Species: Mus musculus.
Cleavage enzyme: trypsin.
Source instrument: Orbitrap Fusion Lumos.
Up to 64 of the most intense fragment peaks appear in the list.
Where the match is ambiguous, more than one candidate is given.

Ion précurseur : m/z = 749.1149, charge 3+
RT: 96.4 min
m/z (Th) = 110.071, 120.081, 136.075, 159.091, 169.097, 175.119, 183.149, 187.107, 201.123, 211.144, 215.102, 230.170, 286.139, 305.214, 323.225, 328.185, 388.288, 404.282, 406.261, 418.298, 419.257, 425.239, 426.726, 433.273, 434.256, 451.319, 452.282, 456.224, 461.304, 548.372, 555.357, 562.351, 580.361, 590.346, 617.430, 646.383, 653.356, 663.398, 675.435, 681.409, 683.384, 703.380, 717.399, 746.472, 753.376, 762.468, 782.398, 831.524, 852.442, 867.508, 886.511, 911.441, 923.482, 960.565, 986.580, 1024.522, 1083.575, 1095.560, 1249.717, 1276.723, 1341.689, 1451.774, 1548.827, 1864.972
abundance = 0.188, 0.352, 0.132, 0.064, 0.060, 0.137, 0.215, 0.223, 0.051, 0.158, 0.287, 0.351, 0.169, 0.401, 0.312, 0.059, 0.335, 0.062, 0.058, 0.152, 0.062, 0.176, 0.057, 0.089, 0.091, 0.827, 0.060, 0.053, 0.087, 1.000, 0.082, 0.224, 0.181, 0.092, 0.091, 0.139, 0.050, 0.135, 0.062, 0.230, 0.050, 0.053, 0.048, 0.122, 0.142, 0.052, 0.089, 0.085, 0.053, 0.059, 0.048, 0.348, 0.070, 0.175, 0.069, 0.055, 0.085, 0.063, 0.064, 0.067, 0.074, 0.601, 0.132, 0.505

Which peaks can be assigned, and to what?
548.372: y2, 451.319: y1, 305.214: tag ion, 215.102: b2, 187.107: a2, 425.239: int. PLVD, 960.565: b6, 286.139: b3, 663.398: y3, 746.472: int. AIK[+304.2071]E, 617.430: int. AIK[+304.2071], 831.524: b5, 675.435: int. IK[+304.2071]E, 328.185: int. LVD, 762.468: y4

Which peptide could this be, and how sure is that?
#1 DVAIK[+304.2071]EPLVDVVDPK[+304.2071] (high)

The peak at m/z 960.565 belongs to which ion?
The identity of the m/z 960.565 peak is b6: the first 6 residues (DVAIKE), charge 1+.

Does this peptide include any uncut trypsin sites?
1 skipped, after K5.

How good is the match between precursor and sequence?
Calculated m/z: 749.1148; error: +0.1 ppm.

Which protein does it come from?
Protein arginine N-methyltransferase 1 (Prmt1, Q9JIF0), residues 229 to 243.